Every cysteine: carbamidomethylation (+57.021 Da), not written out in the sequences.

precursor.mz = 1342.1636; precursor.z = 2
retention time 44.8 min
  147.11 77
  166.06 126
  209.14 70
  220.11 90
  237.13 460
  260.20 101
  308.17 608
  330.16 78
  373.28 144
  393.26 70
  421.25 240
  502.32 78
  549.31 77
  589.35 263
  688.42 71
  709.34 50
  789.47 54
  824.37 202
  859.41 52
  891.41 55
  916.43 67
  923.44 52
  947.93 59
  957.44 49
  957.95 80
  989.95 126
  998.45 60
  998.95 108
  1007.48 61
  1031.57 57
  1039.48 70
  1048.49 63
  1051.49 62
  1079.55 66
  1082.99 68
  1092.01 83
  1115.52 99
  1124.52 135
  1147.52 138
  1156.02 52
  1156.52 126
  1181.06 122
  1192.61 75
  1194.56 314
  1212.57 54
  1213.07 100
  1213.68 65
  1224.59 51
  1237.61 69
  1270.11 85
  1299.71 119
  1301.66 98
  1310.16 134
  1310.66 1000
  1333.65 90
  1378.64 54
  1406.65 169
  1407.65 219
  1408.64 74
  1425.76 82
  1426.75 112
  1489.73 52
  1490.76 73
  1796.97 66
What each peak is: 147.11 = y1 | 260.20 = y2 | 373.28 = y3 | 502.32 = y4 | 589.35 = y5 | 688.42 = y6 | 789.47 = y7 | 1031.57 = y9 | 237.13 = b2 | 308.17 = b3 | 421.25 = b4 | 549.31 = b5 | 709.34 = b6 | 824.37 = b7 | 923.44 = b8 | 1194.56 = b10 | 1406.65 = b12 | 947.93 = b16²⁺ | 998.45 = b17²⁺ | 1156.02 = b20²⁺ | 1212.57 = b21²⁺ | 1213.68 = y11-CH4SO | 1425.76 = y13-CH4SO | 1082.99 = b19-NH3²⁺ | 1147.52 = b20-NH3²⁺ | 209.14 = a2 | 393.26 = a4 | 1378.64 = a12 | 1310.16 = p-CH4SO²⁺ | 1333.65 = p-NH3²⁺ | 330.16 = int SEL | 998.95 = b17²⁺ M+1 | 1156.52 = b20²⁺ M+1 | 1213.07 = b21²⁺ M+1 | 1407.65 = b12 M+1
Sequence: VHAIQCDVRDPDM[+15.9949]VQNTVSELIK - 99%
Formula: C112H187N33O39S2
Error: +0.8 ppm
Intensity explained: 59%
Bond coverage: 17 of 22
Protein: 2,4-dienoyl-CoA reductase [(3E)-enoyl-CoA-producing], mitochondrial (DECR1, Q16698)
Location: 111-133
Observed mass: 2682.313 Da

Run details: The sample material stems from Homo sapiens. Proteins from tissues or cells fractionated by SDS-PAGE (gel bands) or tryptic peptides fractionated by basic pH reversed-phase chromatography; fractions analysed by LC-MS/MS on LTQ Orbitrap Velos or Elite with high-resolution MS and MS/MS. Conditions of this sample: clinical group: histologically normal; time: fetal; material: testis; extract: basic reversed-phase peptide fractionation; method: basic reversed-phase fractionation, LTQ Orbitrap Elite; fraction: 09. Proteins were subjected to digestion with trypsin. Precursor fragmentation: HCD.